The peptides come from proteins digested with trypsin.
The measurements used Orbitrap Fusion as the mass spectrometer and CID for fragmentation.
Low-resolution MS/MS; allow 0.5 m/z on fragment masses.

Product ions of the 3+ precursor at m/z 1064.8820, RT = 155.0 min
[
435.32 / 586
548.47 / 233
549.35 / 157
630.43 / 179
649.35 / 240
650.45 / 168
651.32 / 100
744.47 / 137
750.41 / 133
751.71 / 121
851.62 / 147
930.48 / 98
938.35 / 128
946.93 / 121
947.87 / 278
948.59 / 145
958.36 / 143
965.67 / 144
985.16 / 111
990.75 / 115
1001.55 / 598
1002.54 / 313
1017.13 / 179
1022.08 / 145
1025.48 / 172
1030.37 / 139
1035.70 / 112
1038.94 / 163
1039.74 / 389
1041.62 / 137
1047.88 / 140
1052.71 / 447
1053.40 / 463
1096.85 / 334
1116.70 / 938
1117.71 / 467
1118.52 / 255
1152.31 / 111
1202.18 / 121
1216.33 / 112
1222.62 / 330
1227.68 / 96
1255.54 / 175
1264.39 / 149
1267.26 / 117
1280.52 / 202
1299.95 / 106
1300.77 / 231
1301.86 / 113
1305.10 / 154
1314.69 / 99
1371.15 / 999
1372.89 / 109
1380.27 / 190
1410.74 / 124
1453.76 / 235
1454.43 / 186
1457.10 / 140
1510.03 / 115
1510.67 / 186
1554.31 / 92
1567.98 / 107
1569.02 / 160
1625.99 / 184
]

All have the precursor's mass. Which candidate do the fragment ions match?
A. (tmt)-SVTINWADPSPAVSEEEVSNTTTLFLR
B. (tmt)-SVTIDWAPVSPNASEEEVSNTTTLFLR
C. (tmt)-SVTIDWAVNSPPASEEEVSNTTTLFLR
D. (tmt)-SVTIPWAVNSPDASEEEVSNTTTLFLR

Option A: (tmt)-SVTINWADPSPAVSEEEVSNTTTLFLR. Matches among the b and y ions: 20 for A, 13 for B, 12 for C and 11 for D.

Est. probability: 99%
Peak annotations: y3 = 435.32, y4 = 548.47, b4 = 630.43, y5 = 649.35, b5 = 744.47, y6 = 750.41, y7 = 851.62, b6 = 930.48, y17++ = 946.93, y8 = 965.67, y18++ = 990.75, b7 = 1001.55, b7 isotope = 1002.54, y9-NH3 = 1035.70, y9 = 1052.71, y20++ = 1096.85, b8 = 1116.70, b8 isotope = 1117.71, y22-H2O++ = 1216.33, y11 = 1280.52, b10 = 1300.77, b10 isotope = 1301.86, b26++ = 1510.03, b13 = 1567.98, y14 = 1625.99